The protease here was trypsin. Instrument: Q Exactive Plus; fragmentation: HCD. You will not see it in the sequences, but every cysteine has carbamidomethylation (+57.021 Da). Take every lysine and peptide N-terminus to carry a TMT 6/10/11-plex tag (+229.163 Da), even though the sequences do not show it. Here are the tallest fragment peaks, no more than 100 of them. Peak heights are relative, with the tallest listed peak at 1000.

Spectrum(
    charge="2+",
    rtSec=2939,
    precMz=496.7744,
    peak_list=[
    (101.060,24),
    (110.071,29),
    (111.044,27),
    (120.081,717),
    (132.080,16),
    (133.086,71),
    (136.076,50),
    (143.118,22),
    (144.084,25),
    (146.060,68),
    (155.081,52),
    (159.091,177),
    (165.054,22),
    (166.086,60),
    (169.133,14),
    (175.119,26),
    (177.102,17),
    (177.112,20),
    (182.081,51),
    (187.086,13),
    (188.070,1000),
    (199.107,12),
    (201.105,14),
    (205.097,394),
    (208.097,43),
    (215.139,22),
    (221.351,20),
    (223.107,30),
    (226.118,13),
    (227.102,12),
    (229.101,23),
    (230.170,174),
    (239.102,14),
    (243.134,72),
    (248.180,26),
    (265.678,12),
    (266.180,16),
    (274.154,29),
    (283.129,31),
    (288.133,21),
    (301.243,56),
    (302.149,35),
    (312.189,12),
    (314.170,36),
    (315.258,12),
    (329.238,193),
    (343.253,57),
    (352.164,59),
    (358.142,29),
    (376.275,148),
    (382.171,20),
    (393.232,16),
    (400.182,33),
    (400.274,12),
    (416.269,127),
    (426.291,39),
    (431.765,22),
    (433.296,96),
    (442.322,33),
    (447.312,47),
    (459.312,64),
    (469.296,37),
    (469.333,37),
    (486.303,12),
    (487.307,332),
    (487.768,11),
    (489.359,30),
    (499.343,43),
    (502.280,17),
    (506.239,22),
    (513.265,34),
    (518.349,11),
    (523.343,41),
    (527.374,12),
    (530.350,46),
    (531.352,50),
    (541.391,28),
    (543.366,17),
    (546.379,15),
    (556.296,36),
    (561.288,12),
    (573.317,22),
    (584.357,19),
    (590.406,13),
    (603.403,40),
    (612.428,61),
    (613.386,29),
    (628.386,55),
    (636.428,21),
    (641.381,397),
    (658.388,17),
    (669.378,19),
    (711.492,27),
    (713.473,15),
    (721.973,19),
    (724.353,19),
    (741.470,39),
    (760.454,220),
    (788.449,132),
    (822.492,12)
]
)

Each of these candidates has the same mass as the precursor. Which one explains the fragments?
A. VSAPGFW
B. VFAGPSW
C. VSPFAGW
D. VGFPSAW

A.

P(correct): 95%
Fragment matches: 205.097 y1; 352.164 y2; 506.239 y4; 329.238 b1; 416.269 b2; 487.307 b3; 584.357 b4; 641.381 b5; 788.449 b6; 187.086 y1-H2O; 469.296 b3-H2O; 301.243 a1; 459.312 a3; 613.386 a5; 760.454 a6; 487.768 p-H2O++; 155.081 internal-PG; 226.118 internal-APG; 302.149 internal-PGF; 120.081 F immonium; 159.091 W immonium; 230.170 cleaved tag